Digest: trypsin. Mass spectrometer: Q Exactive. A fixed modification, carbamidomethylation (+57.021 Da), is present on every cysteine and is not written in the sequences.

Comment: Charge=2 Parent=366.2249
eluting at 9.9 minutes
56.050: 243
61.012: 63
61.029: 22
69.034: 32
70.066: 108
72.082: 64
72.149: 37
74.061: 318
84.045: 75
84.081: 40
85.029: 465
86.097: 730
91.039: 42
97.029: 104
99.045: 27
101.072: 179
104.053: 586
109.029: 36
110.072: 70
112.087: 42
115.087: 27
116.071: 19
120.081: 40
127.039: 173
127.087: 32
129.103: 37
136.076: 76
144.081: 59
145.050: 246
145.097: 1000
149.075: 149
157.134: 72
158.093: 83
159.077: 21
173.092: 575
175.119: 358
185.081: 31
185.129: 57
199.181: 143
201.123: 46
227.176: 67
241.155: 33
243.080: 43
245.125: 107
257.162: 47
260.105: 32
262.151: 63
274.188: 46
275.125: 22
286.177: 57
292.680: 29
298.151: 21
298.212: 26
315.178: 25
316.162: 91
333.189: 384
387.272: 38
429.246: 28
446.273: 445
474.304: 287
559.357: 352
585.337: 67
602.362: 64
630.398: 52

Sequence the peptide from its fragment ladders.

The precursor sits at m/z 366.2249 with charge 2+, so the neutral mass is 730.435 Da.

The y-ion series, read from the C-terminus, with a start of 19.018 (water plus a proton):
y1 175.119: +156.101 = R
y2 262.151: +87.032 = S
y3 333.189: +71.038 = A
y4 446.273: +113.084 = L/I
y5 559.357: +113.084 = L/I
y6 630.398: +71.041 = A
Mass difference, last y ion to MH+: 101.04 = T

For the b series, read from the N-terminus and start from a proton (1.007):
b2 173.092: +172.085 = a gap, perhaps A + T
b3 286.177: +113.085 = L/I

Match = TALLASR, mass (calc.) = 730.434 Da. Note that the steps do not separate L from I.

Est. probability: 99%
Peaks accounted for:
145.10 → a2
86.10 → immonium L/I
173.09 → b2
446.27 → y4
333.19 → y3
175.12 → y1
559.36 → y5
74.06 → a1
199.18 → LL-CO internal
245.13 → y2-NH3
316.16 → y3-NH3
158.09 → y1-NH3
157.13 → AL-CO internal
227.18 → LL internal
262.15 → y2
286.18 → b3
185.13 → AL internal
630.40 → y6
112.09 → immonium R-NH3
429.25 → y4-NH3
298.21 → ALL internal
315.18 → y3-H2O
159.08 → AS internal